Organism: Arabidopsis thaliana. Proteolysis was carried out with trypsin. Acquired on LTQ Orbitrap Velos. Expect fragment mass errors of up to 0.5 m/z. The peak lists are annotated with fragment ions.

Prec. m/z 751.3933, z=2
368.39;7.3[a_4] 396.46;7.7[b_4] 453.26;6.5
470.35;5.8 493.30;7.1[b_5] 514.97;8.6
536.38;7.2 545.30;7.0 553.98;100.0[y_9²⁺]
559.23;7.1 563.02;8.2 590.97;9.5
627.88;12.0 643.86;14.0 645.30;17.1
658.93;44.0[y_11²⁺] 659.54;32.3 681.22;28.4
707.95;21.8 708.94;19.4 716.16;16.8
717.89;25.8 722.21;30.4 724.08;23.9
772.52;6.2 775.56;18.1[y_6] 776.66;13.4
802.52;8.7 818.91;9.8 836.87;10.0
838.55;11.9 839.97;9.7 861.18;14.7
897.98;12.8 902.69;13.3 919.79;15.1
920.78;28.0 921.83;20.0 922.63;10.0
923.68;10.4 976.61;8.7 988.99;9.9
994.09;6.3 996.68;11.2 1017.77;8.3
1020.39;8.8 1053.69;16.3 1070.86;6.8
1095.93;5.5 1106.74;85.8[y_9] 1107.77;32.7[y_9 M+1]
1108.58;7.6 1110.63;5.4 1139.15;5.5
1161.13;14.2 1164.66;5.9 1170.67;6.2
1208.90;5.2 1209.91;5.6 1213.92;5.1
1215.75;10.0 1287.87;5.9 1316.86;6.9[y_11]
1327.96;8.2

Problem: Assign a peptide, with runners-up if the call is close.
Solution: {"NAPIPSFPDQLFR": 0.99}